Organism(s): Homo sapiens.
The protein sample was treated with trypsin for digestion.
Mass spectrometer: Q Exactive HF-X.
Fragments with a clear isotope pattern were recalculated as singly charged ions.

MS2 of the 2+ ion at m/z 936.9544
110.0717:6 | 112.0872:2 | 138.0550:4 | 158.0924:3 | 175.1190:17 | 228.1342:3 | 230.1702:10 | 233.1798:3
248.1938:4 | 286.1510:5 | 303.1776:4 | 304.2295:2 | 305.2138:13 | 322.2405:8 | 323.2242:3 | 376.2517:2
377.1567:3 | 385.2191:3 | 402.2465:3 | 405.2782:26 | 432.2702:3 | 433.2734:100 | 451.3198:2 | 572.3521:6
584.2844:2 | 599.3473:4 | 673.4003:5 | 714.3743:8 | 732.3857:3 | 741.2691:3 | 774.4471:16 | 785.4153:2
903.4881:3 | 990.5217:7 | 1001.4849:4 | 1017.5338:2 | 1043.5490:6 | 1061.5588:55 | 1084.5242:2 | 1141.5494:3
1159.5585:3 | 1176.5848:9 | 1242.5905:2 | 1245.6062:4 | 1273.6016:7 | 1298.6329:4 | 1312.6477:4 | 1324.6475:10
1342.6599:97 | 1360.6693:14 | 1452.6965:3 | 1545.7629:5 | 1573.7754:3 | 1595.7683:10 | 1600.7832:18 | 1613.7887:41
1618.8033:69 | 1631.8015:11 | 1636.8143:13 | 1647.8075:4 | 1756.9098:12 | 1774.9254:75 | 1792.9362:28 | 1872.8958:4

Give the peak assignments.
175.1190,y1 +R
303.1776,y2 +Q
402.2465,y3 +V
572.3521,y5 +GL
673.4003,y6 +T
774.4471,y7 +T
903.4881,y8 +E
990.5217,y9 +S
1061.5588,y10 +A
1176.5848,y11 +D
433.2734,b1 +(+304.21)-Q
158.0924,y1-NH3
286.1510,y2-NH3
385.2191,y3-NH3
1043.5490,y10-H2O
1159.5585,y11-NH3
1245.6062,y12-H3PO4
1342.6599,y13-H3PO4
599.3473,b3-H3PO4
714.3743,b4-H3PO4
785.4153,b5-H3PO4
1001.4849,b7-H3PO4
405.2782,a1
1872.8958,prec
228.1342,int. VQ
112.0872,imm R-NH3
305.2138,tag ion

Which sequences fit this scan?
(+304.21)-QPS(+79.97)DASETTGLVQR (confidence 99%)

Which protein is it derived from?
Rho guanine nucleotide exchange factor 11 (ARHGEF11, O15085), residues 33 to 46.